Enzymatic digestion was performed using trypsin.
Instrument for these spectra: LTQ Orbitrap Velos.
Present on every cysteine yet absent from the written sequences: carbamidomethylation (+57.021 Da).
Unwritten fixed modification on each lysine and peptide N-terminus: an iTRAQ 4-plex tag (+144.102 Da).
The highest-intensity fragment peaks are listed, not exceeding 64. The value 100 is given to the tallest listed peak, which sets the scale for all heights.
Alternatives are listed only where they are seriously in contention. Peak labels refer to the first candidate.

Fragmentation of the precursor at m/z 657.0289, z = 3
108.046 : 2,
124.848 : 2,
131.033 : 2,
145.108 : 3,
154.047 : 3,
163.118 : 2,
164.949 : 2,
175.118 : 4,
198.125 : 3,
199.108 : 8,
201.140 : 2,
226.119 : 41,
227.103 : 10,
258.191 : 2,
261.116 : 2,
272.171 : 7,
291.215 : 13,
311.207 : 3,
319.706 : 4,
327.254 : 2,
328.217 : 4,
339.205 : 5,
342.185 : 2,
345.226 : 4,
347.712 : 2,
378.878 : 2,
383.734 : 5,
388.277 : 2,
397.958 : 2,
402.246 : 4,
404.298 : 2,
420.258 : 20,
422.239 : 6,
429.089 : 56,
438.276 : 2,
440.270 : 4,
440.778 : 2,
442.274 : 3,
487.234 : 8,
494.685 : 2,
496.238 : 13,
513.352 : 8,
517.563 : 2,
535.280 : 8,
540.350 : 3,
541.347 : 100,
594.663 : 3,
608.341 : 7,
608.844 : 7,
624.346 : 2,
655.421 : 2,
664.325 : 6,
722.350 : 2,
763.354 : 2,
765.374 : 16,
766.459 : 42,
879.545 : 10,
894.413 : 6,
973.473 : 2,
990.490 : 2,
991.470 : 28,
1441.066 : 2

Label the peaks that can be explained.
y1 = 291.215, y2 = 420.258, y3 = 535.280, y4 = 664.325, y5 = 765.374, y6 = 894.413, y7 = 991.470, y7++ = 496.238, b2 = 345.226, b3 = 442.274, b4 = 541.347, b6 = 766.459, b7 = 879.545, y2-H2O = 402.246, y7-H2O++ = 487.234, a4 = 513.352, internal-PQ-CO = 198.125, internal-PE-CO = 199.108, internal-PQ = 226.119, internal-PE = 227.103, internal-PQL = 339.205, internal-PVPQ = 422.239, internal-VPQL = 438.276, tag ion = 145.108

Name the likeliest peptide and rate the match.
{"SLPVPQLVPETEDEK": "almost certain"}

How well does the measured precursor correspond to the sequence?
theoretical_mz=657.0292; error=-0.5 ppm.

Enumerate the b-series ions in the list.
b2, b3, b4, b6 and b7.

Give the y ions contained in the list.
y1, y2, y3, y4, y5, y6 and y7.